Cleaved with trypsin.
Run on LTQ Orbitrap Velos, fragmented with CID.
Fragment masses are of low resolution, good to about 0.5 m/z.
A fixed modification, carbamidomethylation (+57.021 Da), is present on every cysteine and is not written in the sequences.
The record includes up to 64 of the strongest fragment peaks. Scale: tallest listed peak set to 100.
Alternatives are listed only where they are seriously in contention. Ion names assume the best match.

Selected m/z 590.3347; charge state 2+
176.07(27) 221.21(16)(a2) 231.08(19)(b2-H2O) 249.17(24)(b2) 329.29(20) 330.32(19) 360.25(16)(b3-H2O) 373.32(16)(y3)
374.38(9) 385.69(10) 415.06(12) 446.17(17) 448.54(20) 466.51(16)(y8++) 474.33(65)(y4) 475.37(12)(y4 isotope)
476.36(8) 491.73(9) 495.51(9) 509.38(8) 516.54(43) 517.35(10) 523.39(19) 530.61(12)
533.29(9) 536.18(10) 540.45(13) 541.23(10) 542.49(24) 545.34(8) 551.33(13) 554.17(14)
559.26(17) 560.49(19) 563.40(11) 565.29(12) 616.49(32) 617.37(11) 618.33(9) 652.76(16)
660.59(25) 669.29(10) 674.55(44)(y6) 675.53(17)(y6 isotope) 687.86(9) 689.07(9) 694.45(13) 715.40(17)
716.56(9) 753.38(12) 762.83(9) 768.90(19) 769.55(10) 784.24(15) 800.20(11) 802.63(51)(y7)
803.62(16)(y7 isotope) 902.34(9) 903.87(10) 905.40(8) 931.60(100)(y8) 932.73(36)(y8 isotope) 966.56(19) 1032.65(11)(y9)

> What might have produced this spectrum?
FTEQSLTILK
Estimated probability: 99%

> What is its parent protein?
Calpain catalytic domain-containing protein (A0A8D1XFI1), residues 869 to 878; the same sequence is also encoded elsewhere (other genes: 33).

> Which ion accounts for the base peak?
The ion y8 gives the peak at m/z 931.60; it corresponds to the last 8 residues (EQSLTILK), charge 1+.

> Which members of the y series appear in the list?
y3, y4, y6, y7, y8 and y9.